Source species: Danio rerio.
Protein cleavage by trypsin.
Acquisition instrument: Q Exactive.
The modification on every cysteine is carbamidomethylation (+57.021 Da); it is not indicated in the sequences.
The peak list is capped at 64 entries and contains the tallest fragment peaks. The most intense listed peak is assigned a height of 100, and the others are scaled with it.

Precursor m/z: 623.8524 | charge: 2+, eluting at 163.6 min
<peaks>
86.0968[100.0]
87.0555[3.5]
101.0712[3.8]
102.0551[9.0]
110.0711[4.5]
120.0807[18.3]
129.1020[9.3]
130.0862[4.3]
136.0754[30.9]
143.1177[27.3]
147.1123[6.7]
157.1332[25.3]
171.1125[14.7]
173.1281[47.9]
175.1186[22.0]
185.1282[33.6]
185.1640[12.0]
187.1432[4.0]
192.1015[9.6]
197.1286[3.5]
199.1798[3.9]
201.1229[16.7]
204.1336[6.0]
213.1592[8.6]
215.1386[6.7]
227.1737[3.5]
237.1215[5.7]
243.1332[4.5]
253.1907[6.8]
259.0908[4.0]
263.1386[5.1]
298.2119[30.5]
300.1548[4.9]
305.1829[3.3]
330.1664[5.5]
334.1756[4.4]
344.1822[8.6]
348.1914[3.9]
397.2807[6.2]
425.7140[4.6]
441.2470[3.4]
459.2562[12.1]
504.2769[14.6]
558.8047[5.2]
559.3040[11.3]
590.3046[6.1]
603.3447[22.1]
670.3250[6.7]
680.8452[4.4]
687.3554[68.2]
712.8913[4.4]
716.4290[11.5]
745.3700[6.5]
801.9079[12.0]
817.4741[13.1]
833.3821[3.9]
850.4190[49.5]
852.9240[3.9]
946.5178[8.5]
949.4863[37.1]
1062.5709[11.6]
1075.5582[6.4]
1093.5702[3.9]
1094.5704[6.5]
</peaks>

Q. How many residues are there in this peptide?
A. The peptide has 10 residues.

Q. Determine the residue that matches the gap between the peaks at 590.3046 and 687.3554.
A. Difference 97.0508, in line with proline (P) (residue mass 97.0528).

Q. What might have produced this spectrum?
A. ALIVYPWTQR
Estimated probability: 99%
Also possible: none in contention

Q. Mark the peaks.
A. 175.1186 y1 +R, 590.3046 y4 +WTQ, 687.3554 y5 +P, 344.1822 y5^2, 850.4190 y6 +Y, 425.7140 y6^2, 949.4863 y7 +V, 1062.5709 y8 +I, 185.1282 b2 +AL, 298.2119 b3 +I, 397.2807 b4 +V, 670.3250 y5-NH3, 157.1332 a2, 185.1640 internal IV-CO, 199.1798 internal LI-CO, 213.1592 internal IV, 227.1737 internal LI, 263.1386 internal VY, 86.0968 immonium L/I, 101.0712 immonium Q, 136.0754 immonium Y

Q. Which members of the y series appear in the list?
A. y1, y4, y5, y6, y7 and y8.

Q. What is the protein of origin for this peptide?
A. Embryonic globin beta e2 (hbbe2, Q7T1B0), residues 32 to 41.

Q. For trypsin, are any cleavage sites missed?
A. Count: 0.